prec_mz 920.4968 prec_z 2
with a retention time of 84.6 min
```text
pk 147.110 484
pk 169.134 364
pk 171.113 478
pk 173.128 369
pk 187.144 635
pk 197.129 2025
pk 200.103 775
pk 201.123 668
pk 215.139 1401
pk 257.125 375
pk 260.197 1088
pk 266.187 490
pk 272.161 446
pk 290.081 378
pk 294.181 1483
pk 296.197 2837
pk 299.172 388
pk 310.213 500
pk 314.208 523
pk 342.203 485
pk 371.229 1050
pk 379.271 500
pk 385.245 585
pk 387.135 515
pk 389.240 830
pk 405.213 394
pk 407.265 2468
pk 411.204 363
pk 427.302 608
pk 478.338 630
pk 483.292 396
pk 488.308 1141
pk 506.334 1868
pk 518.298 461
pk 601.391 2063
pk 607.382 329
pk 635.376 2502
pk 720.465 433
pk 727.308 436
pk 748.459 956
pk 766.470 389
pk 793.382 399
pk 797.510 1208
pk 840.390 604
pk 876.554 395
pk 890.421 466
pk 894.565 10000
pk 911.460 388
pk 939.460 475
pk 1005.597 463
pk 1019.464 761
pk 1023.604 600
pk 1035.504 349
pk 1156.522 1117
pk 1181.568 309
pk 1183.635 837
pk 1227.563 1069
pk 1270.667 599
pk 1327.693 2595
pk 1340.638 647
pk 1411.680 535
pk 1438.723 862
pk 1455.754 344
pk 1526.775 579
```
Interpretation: LTVAQGSC[Carbamidomethyl]EPPVLVELK
Confidence: firm
Not ruled out: none in contention
PTMs: carbamidomethylation on C8
Error: -1.2 ppm
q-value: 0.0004
Precursor neutral mass: 1838.979 Da
Specificity: one end was not made by the enzyme
Annotated peaks: 171.113 = internal VA | 173.128 = internal TV-28 | 187.144 = a2 | 197.129 = b2-18 | 200.103 = internal AQ | 201.123 = internal TV | 215.139 = b2 | 257.125 = internal AQG | 260.197 = y2 | 272.161 = internal TVA | 290.081 = internal C[Carbamidomethyl]E | 294.181 = internal PPV | 296.197 = b3-18 | 299.172 = internal VAQ | 310.213 = internal PVL | 314.208 = b3 | 342.203 = internal LVE | 371.229 = y3-18 | 385.245 = b4 | 387.135 = internal C[Carbamidomethyl]EP | 389.240 = y3 | 407.265 = internal PPVL | 488.308 = y4 | 506.334 = internal PPVLV | 601.391 = y5 | 635.376 = internal PPVLVE | 797.510 = y7 | 876.554 = y8-18 | 894.565 = y8 | 1005.597 = y9-18 | 1023.604 = y9 | 1183.635 = y10 | 1270.667 = y11 | 1327.693 = y12 | 1438.723 = y13-17 | 1455.754 = y13 | 1526.775 = y14

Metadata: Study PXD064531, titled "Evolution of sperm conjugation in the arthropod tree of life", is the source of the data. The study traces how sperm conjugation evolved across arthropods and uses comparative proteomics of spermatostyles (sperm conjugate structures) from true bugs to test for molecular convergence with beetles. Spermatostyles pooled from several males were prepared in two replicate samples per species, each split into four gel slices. The sample: organism: Cuerna striata; material: spermatostyles (pooled from several males); extract: SDS-PAGE gel slice, in-gel tryptic digest; fraction: gel slice 3. The proteins had been digested by trypsin. What were the spectra measured on? Orbitrap Fusion Lumos.